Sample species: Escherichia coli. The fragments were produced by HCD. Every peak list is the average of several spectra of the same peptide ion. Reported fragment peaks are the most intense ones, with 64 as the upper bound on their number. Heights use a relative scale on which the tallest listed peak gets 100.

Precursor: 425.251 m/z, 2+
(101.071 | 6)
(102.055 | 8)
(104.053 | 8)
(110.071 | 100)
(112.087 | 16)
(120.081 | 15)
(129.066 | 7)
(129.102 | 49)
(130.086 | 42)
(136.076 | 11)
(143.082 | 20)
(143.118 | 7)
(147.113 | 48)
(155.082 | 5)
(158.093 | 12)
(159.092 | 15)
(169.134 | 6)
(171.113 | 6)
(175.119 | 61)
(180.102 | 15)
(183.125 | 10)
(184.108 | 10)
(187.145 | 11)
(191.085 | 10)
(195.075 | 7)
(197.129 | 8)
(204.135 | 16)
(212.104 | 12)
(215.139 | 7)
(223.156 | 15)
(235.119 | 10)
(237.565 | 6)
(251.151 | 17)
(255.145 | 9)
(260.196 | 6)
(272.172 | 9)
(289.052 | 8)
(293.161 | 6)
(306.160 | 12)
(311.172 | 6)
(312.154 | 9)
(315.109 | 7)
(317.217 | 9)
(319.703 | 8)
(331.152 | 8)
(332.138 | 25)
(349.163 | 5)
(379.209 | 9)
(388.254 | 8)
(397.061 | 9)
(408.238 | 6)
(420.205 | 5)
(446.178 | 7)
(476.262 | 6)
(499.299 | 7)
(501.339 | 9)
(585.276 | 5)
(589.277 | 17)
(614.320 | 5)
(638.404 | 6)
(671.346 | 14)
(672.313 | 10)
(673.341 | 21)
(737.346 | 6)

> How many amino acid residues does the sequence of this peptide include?
The peptide is 8 residues long.

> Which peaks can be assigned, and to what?
147.113 -> y1 +K | 260.196 -> y2 +I | 317.217 -> y3 +G | 388.254 -> y4 +A | 501.339 -> y5 +L | 638.404 -> y6 +H | 319.703 -> y6^2 | 212.104 -> b2 +NP | 349.163 -> b3 +H | 129.102 -> y1-H2O | 130.086 -> y1-NH3 | 195.075 -> b2-NH3 | 331.152 -> b3-H2O | 332.138 -> b3-NH3 | 184.108 -> a2 | 379.209 -> int(HLAG) | 476.262 -> int(PHLAG) | 110.071 -> imm H

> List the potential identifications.
1. NPHLAGIK, probability 99%

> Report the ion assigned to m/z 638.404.
The signal at m/z 638.404 is annotated y6: the last 6 residues (HLAGIK), charge 1+.

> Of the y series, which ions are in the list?
y1, y2, y3, y4, y5 and y6.

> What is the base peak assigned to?
Assignment for m/z 110.071: imm H, i.e. the immonium ion of histidine.

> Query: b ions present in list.
b2 and b3.